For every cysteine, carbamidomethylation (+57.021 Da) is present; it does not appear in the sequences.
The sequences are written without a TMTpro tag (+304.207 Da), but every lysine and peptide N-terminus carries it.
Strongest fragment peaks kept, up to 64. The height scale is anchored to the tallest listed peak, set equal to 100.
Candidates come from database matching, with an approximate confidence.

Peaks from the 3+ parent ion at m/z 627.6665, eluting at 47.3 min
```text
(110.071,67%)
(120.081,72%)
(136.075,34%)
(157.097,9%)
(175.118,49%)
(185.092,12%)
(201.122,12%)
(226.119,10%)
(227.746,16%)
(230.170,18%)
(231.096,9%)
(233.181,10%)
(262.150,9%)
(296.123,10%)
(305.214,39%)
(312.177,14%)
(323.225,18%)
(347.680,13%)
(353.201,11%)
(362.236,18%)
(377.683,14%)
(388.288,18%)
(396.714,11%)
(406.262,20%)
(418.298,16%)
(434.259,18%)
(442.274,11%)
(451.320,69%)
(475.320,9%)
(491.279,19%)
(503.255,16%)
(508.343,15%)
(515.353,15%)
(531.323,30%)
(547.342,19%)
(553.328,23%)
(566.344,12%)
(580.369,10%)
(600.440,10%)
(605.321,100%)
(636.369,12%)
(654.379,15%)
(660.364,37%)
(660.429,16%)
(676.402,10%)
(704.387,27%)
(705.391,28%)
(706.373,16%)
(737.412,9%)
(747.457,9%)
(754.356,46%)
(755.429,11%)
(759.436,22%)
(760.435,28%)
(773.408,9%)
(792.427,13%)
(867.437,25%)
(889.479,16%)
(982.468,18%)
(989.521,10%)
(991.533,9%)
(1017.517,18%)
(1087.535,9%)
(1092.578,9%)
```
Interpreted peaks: 175.118: y1+, 262.150: y2+, 531.323: y5+, 660.364: y6+, 759.436: y7+, 989.521: y9+, 362.236: b1+, 491.279: b2+, 605.321: b3+, 704.387: b4+, 773.408: b5-H2O+, 305.214: cleaved tag
Likeliest peptide: GENVSTTEVEGVLSR - 99%
Formula: C72[13C]7H134N20[15N]2O30 | Calculated monoisotopic mass: 1879.9812 Da | Precursor mass error: -1.9 ppm | Matched intensity: 28% | Order taken from the database: S5-T6, T7-E8, G11-L13

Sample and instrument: The biological material was derived from Homo sapiens. Recorded for this sample: material: cells. The digesting enzyme was trypsin. Precursor fragmentation: HCD.